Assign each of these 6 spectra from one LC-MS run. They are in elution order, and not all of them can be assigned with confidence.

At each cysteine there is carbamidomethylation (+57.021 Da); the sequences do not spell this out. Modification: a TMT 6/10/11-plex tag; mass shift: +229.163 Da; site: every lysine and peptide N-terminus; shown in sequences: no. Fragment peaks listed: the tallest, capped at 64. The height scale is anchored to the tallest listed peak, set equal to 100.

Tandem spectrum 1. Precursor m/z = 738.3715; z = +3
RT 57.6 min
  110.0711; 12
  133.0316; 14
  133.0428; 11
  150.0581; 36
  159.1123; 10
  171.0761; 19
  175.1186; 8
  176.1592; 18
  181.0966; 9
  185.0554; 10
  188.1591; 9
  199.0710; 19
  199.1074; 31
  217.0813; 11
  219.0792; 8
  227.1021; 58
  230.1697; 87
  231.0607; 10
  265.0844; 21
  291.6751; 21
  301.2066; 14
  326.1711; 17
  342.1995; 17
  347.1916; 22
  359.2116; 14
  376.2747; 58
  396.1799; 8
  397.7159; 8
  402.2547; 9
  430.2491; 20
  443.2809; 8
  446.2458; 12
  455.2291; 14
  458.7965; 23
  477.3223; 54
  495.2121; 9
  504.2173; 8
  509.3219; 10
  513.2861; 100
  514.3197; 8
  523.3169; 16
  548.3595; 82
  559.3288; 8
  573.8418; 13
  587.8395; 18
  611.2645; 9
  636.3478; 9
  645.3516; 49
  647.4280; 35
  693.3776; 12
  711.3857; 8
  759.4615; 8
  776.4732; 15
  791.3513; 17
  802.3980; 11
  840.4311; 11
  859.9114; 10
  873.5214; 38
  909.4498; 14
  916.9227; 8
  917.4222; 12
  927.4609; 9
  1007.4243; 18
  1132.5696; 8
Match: AET[Phospho]PTESVSEPEVATK, 99%
Monoisotopic mass: 2212.0918 Da
Matched intensity: 47%
Protein's organism: Homo sapiens
Fragment assignments:
  110.0711; 12 = none
  133.0316; 14 = none
  133.0428; 11 = none
  150.0581; 36 = none
  159.1123; 10 = none
  171.0761; 19 = none
  175.1186; 8 = none
  176.1592; 18 = none
  181.0966; 9 = none
  185.0554; 10 = none
  188.1591; 9 = none
  199.0710; 19 = none
  199.1074; 31 = none
  217.0813; 11 = none
  219.0792; 8 = none
  227.1021; 58 = none
  230.1697; 87 = whole tag
  231.0607; 10 = none
  265.0844; 21 = none
  291.6751; 21 = none
  301.2066; 14 = b1
  326.1711; 17 = internal PEV
  342.1995; 17 = none
  347.1916; 22 = none
  359.2116; 14 = none
  376.2747; 58 = y1
  396.1799; 8 = none
  397.7159; 8 = none
  402.2547; 9 = a2
  430.2491; 20 = b2
  443.2809; 8 = none
  446.2458; 12 = none
  455.2291; 14 = none
  458.7965; 23 = none
  477.3223; 54 = y2
  495.2121; 9 = none
  504.2173; 8 = none
  509.3219; 10 = none
  513.2861; 100 = b3-H3PO4
  514.3197; 8 = none
  523.3169; 16 = none
  548.3595; 82 = y3
  559.3288; 8 = none
  573.8418; 13 = none
  587.8395; 18 = none
  611.2645; 9 = b3
  636.3478; 9 = none
  645.3516; 49 = none
  647.4280; 35 = y4
  693.3776; 12 = none
  711.3857; 8 = b5-H3PO4
  759.4615; 8 = none
  776.4732; 15 = y5
  791.3513; 17 = b5-H2O
  802.3980; 11 = none
  840.4311; 11 = b6-H3PO4
  859.9114; 10 = none
  873.5214; 38 = y6
  909.4498; 14 = none
  916.9227; 8 = none
  917.4222; 12 = none
  927.4609; 9 = b7-H3PO4
  1007.4243; 18 = b7-H2O
  1132.5696; 8 = none

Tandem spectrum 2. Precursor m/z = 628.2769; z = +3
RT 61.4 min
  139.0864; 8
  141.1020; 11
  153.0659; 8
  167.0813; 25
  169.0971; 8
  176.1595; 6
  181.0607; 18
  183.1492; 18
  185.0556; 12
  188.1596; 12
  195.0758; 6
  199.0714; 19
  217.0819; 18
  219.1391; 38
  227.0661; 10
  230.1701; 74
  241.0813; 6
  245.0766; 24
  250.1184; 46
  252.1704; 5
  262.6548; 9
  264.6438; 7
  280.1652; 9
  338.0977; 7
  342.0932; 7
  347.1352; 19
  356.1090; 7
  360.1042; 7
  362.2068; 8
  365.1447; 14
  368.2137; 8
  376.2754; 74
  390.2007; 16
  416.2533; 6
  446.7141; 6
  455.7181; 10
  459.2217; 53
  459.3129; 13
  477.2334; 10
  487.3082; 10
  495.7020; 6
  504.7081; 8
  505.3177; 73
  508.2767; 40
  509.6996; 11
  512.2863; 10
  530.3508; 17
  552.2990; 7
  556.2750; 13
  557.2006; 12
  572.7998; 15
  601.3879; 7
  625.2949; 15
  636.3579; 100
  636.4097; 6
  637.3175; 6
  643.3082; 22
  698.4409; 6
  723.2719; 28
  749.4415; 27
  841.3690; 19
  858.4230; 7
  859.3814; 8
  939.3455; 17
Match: CS[Phospho]PSES[Phospho]PLMEK, 95%
Monoisotopic mass: 1881.8061 Da
Matched intensity: 46%
Protein's organism: Homo sapiens
Fragment assignments:
  139.0864; 8 = none
  141.1020; 11 = none
  153.0659; 8 = none
  167.0813; 25 = none
  169.0971; 8 = none
  176.1595; 6 = none
  181.0607; 18 = none
  183.1492; 18 = none
  185.0556; 12 = none
  188.1596; 12 = none
  195.0758; 6 = none
  199.0714; 19 = none
  217.0819; 18 = none
  219.1391; 38 = none
  227.0661; 10 = none
  230.1701; 74 = whole tag
  241.0813; 6 = none
  245.0766; 24 = none
  250.1184; 46 = none
  252.1704; 5 = none
  262.6548; 9 = none
  264.6438; 7 = none
  280.1652; 9 = none
  338.0977; 7 = none
  342.0932; 7 = none
  347.1352; 19 = none
  356.1090; 7 = none
  360.1042; 7 = none
  362.2068; 8 = a1
  365.1447; 14 = none
  368.2137; 8 = none
  376.2754; 74 = y1
  390.2007; 16 = b1
  416.2533; 6 = none
  446.7141; 6 = none
  455.7181; 10 = none
  459.2217; 53 = b2-H3PO4
  459.3129; 13 = none
  477.2334; 10 = none
  487.3082; 10 = y2-H2O
  495.7020; 6 = none
  504.7081; 8 = none
  505.3177; 73 = y2
  508.2767; 40 = none
  509.6996; 11 = none
  512.2863; 10 = none
  530.3508; 17 = none
  552.2990; 7 = none
  556.2750; 13 = b3-H3PO4
  557.2006; 12 = b2
  572.7998; 15 = none
  601.3879; 7 = none
  625.2949; 15 = none
  636.3579; 100 = y3
  636.4097; 6 = none
  637.3175; 6 = none
  643.3082; 22 = b4-H3PO4
  698.4409; 6 = none
  723.2719; 28 = b4-H2O
  749.4415; 27 = y4
  841.3690; 19 = none
  858.4230; 7 = none
  859.3814; 8 = none
  939.3455; 17 = b6-H3PO4

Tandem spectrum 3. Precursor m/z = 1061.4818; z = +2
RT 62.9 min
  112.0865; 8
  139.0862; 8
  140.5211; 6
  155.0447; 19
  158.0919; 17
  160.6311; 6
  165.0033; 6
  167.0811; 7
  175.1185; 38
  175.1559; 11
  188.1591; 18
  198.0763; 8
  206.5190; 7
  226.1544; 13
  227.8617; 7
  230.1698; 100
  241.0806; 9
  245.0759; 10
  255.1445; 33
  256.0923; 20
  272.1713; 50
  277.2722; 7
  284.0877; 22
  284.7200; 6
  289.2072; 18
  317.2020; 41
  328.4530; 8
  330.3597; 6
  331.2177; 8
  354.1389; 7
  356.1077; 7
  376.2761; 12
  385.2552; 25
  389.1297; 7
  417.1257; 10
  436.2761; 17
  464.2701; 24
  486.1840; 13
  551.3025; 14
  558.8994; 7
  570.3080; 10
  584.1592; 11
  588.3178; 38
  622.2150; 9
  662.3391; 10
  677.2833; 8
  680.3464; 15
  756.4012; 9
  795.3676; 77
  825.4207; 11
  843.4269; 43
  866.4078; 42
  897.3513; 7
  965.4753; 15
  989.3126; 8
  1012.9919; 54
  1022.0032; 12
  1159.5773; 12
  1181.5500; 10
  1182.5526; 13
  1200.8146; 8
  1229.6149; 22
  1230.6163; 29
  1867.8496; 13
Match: SFSEDAVTDSS[Phospho]GSGTLPR, 40% / SFSEDAVTDSSGSGT[Phospho]LPR, 25% / SFSEDAVTDSSGS[Phospho]GTLPR, 25% / SFSEDAVTDS[Phospho]SGSGTLPR, 5%
The fragments leave the site open.
Protein's organism: Homo sapiens
Fragment assignments under the best match:
  112.0865; 8 = immonium R-NH3
  139.0862; 8 = none
  140.5211; 6 = none
  155.0447; 19 = none
  158.0919; 17 = y1-NH3
  160.6311; 6 = none
  165.0033; 6 = none
  167.0811; 7 = none
  175.1185; 38 = y1
  175.1559; 11 = none
  188.1591; 18 = none
  198.0763; 8 = none
  206.5190; 7 = none
  226.1544; 13 = none
  227.8617; 7 = none
  230.1698; 100 = whole tag
  241.0806; 9 = none
  245.0759; 10 = internal ED
  255.1445; 33 = y2-NH3
  256.0923; 20 = none
  272.1713; 50 = y2
  277.2722; 7 = none
  284.0877; 22 = none
  284.7200; 6 = none
  289.2072; 18 = a1
  317.2020; 41 = b1
  328.4530; 8 = none
  330.3597; 6 = none
  331.2177; 8 = none
  354.1389; 7 = none
  356.1077; 7 = none
  376.2761; 12 = none
  385.2552; 25 = y3
  389.1297; 7 = none
  417.1257; 10 = none
  436.2761; 17 = a2
  464.2701; 24 = b2
  486.1840; 13 = none
  551.3025; 14 = b3
  558.8994; 7 = none
  570.3080; 10 = none
  584.1592; 11 = none
  588.3178; 38 = none
  622.2150; 9 = none
  662.3391; 10 = b4-H2O
  677.2833; 8 = none
  680.3464; 15 = b4
  756.4012; 9 = y8-H3PO4
  795.3676; 77 = b5
  825.4207; 11 = none
  843.4269; 43 = y9-H3PO4
  866.4078; 42 = b6
  897.3513; 7 = none
  965.4753; 15 = b7
  989.3126; 8 = none
  1012.9919; 54 = none
  1022.0032; 12 = none
  1159.5773; 12 = none
  1181.5500; 10 = b9
  1182.5526; 13 = b9+i
  1200.8146; 8 = none
  1229.6149; 22 = y13-H3PO4
  1230.6163; 29 = y13-H3PO4+i
  1867.8496; 13 = none

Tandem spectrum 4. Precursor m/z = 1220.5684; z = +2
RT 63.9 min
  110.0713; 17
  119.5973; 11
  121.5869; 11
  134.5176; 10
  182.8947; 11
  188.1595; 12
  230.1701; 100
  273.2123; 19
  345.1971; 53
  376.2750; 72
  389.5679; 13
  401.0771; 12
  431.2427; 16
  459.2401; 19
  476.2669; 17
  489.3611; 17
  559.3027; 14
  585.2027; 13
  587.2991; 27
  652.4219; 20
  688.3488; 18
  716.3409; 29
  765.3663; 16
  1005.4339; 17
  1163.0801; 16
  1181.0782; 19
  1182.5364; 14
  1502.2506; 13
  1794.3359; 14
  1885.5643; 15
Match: DNQESSDAELS[Phospho]SSEYIK, 30% / DNQESSDAELSS[Phospho]SEYIK, 30% / DNQESSDAELSSS[Phospho]EYIK, 30%
The fragments leave the site open.
Protein's organism: Homo sapiens
Fragment assignments under the best match:
  110.0713; 17 = none
  119.5973; 11 = none
  121.5869; 11 = none
  134.5176; 10 = none
  182.8947; 11 = none
  188.1595; 12 = none
  230.1701; 100 = whole tag
  273.2123; 19 = none
  345.1971; 53 = b1
  376.2750; 72 = y1
  389.5679; 13 = none
  401.0771; 12 = none
  431.2427; 16 = a2
  459.2401; 19 = b2
  476.2669; 17 = none
  489.3611; 17 = y2
  559.3027; 14 = a3
  585.2027; 13 = none
  587.2991; 27 = b3
  652.4219; 20 = y3
  688.3488; 18 = a4
  716.3409; 29 = b4
  765.3663; 16 = none
  1005.4339; 17 = b7
  1163.0801; 16 = none
  1181.0782; 19 = none
  1182.5364; 14 = none
  1502.2506; 13 = none
  1794.3359; 14 = none
  1885.5643; 15 = none

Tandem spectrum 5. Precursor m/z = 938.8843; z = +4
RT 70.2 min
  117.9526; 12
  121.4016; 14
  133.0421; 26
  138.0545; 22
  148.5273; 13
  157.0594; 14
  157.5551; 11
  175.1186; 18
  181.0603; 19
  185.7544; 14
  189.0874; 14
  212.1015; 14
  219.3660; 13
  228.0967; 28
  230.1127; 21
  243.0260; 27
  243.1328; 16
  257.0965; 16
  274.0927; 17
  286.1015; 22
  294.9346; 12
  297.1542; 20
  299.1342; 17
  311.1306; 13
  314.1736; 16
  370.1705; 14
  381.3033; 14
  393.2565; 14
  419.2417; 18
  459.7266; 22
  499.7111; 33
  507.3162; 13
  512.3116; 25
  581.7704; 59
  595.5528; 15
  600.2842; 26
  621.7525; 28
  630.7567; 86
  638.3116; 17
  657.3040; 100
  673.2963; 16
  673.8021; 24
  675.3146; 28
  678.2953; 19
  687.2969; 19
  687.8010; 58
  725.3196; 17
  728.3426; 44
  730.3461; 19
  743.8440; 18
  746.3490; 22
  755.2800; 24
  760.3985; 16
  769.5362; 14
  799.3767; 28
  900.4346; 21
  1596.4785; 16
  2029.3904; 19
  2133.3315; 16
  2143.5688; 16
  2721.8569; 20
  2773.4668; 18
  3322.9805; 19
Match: RGS[Phospho]DASDFDLLETQSACSDTSESSAAGGQGNS[Phospho]R, 90%
Monoisotopic mass: 3751.5145 Da
Matched intensity: 49%
Protein's organism: Homo sapiens
Fragment assignments:
  117.9526; 12 = none
  121.4016; 14 = none
  133.0421; 26 = immonium C(cam)
  138.0545; 22 = none
  148.5273; 13 = none
  157.0594; 14 = none
  157.5551; 11 = none
  175.1186; 18 = y1
  181.0603; 19 = none
  185.7544; 14 = none
  189.0874; 14 = internal TS
  212.1015; 14 = internal TQ-H2O
  219.3660; 13 = none
  228.0967; 28 = none
  230.1127; 21 = internal TQ
  243.0260; 27 = none
  243.1328; 16 = internal LE
  257.0965; 16 = y4²⁺
  274.0927; 17 = none
  286.1015; 22 = none
  294.9346; 12 = none
  297.1542; 20 = none
  299.1342; 17 = none
  311.1306; 13 = none
  314.1736; 16 = b4-H3PO4²⁺
  370.1705; 14 = none
  381.3033; 14 = none
  393.2565; 14 = none
  419.2417; 18 = none
  459.7266; 22 = none
  499.7111; 33 = b7²⁺
  507.3162; 13 = none
  512.3116; 25 = b3-H3PO4
  581.7704; 59 = b9-H3PO4²⁺
  595.5528; 15 = none
  600.2842; 26 = y6-H3PO4
  621.7525; 28 = b9-H2O²⁺
  630.7567; 86 = b9²⁺
  638.3116; 17 = b10-H3PO4²⁺
  657.3040; 100 = y7-H3PO4
  673.2963; 16 = none
  673.8021; 24 = none
  675.3146; 28 = none
  678.2953; 19 = b10-H2O²⁺
  687.2969; 19 = b10²⁺
  687.8010; 58 = none
  725.3196; 17 = b4
  728.3426; 44 = y8-H3PO4
  730.3461; 19 = none
  743.8440; 18 = b11²⁺
  746.3490; 22 = none
  755.2800; 24 = y7
  760.3985; 16 = none
  769.5362; 14 = none
  799.3767; 28 = y9-H3PO4
  900.4346; 21 = b7-H3PO4
  1596.4785; 16 = none
  2029.3904; 19 = none
  2133.3315; 16 = none
  2143.5688; 16 = none
  2721.8569; 20 = none
  2773.4668; 18 = none
  3322.9805; 19 = none

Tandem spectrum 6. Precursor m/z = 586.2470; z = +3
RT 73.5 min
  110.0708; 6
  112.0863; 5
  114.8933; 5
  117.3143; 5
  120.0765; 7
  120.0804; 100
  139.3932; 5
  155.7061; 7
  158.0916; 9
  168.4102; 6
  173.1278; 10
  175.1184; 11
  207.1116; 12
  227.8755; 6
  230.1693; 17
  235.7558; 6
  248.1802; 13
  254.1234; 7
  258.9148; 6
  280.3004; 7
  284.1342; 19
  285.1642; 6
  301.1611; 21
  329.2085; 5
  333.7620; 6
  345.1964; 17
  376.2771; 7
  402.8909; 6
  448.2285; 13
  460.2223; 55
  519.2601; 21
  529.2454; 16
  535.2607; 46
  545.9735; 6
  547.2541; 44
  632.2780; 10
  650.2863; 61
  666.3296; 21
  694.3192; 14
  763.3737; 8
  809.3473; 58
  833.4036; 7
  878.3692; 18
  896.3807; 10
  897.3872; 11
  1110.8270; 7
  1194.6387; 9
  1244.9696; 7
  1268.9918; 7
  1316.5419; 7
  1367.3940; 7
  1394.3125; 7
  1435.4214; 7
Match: DDSFDSLDSFGS[Phospho]R, 98%
Monoisotopic mass: 1755.7192 Da
Matched intensity: 71%
Protein's organism: Homo sapiens
Fragment assignments:
  110.0708; 6 = none
  112.0863; 5 = immonium R-NH3
  114.8933; 5 = none
  117.3143; 5 = none
  120.0765; 7 = none
  120.0804; 100 = immonium F
  139.3932; 5 = none
  155.7061; 7 = none
  158.0916; 9 = y1-NH3
  168.4102; 6 = none
  173.1278; 10 = none
  175.1184; 11 = y1
  207.1116; 12 = none
  227.8755; 6 = none
  230.1693; 17 = whole tag
  235.7558; 6 = none
  248.1802; 13 = none
  254.1234; 7 = none
  258.9148; 6 = none
  280.3004; 7 = none
  284.1342; 19 = none
  285.1642; 6 = none
  301.1611; 21 = y3-H3PO4
  329.2085; 5 = none
  333.7620; 6 = none
  345.1964; 17 = b1
  376.2771; 7 = none
  402.8909; 6 = none
  448.2285; 13 = y4-H3PO4
  460.2223; 55 = b2
  519.2601; 21 = a3
  529.2454; 16 = b3-H2O
  535.2607; 46 = y5-H3PO4
  545.9735; 6 = none
  547.2541; 44 = b3
  632.2780; 10 = none
  650.2863; 61 = y6-H3PO4
  666.3296; 21 = a4
  694.3192; 14 = b4
  763.3737; 8 = y7-H3PO4
  809.3473; 58 = b5
  833.4036; 7 = none
  878.3692; 18 = b6-H2O
  896.3807; 10 = b6
  897.3872; 11 = b6+i
  1110.8270; 7 = none
  1194.6387; 9 = none
  1244.9696; 7 = none
  1268.9918; 7 = none
  1316.5419; 7 = none
  1367.3940; 7 = none
  1394.3125; 7 = none
  1435.4214; 7 = none

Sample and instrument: Sample species: Homo sapiens. Conditions of this sample: material: biliary tract cancer cells; strain: KKU-100; time: 30 min; extract: Fe(III)-IMAC phosphopeptide enrichment. The peptides result from digestion with trypsin. Instrument = Q Exactive.